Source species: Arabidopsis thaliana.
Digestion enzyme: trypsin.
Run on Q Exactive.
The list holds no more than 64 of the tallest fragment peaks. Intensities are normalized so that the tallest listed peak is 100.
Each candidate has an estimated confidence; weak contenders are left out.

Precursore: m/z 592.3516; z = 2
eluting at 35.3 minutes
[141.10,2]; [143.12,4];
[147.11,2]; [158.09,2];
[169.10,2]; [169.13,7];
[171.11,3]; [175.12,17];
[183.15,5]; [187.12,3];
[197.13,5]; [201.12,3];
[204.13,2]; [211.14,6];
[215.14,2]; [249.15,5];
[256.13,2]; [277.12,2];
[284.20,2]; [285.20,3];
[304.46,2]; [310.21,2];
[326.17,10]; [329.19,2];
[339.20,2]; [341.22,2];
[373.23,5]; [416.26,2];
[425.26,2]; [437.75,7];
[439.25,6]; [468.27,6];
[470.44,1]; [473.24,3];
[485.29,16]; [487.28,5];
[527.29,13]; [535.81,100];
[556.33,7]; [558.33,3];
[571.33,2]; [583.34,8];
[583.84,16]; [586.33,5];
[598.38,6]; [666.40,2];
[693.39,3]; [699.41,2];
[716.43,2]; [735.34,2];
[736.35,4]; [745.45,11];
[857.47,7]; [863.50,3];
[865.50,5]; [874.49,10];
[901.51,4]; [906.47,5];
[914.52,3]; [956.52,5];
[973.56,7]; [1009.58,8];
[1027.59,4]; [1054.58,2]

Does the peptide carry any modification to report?
No modification to report.

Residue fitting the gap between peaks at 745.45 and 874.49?
The gap amounts to 129.04; the matching residue is glutamate (E) at residue mass 129.04.

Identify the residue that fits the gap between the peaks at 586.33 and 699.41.
The peaks are 113.08 apart, matching leucine or isoleucine (L/I) with residue mass 113.08.

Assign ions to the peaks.
175.12 -> y1, 485.29 -> y4, 598.38 -> y5, 745.45 -> y6, 373.23 -> y6^2, 874.49 -> y7, 437.75 -> y7^2, 973.56 -> y8, 487.28 -> y8^2, 535.81 -> y9^2, 211.14 -> b2, 310.21 -> b3, 439.25 -> b4, 586.33 -> b5, 699.41 -> b6, 1009.58 -> b9, 158.09 -> y1-NH3, 468.27 -> y4-NH3, 857.47 -> y7-NH3, 956.52 -> y8-NH3, 527.29 -> y9-NH3^2, 183.15 -> a2, 558.33 -> a5, 583.34 -> parent-H2O^2, 583.84 -> parent-NH3^2, 169.13 -> PV-CO internal, 197.13 -> PV internal, 277.12 -> EF internal, 326.17 -> PVE internal, 473.24 -> PVEF internal

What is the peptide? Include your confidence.
IPVEFLPGRR, very high

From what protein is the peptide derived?
Low temperature viability protein (C24_LOCUS15236, A0A5S9XJE9), residues 420 to 429; the same sequence is also encoded elsewhere (other genes: 4).

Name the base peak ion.
mz=535.81; ion=y9^2; description=the last 9 residues (PVEFLPGRR), charge 2+

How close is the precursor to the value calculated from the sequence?
The expected m/z is 592.3509, making the error +1.1 ppm.

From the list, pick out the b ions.
b2, b3, b4, b5, b6 and b9.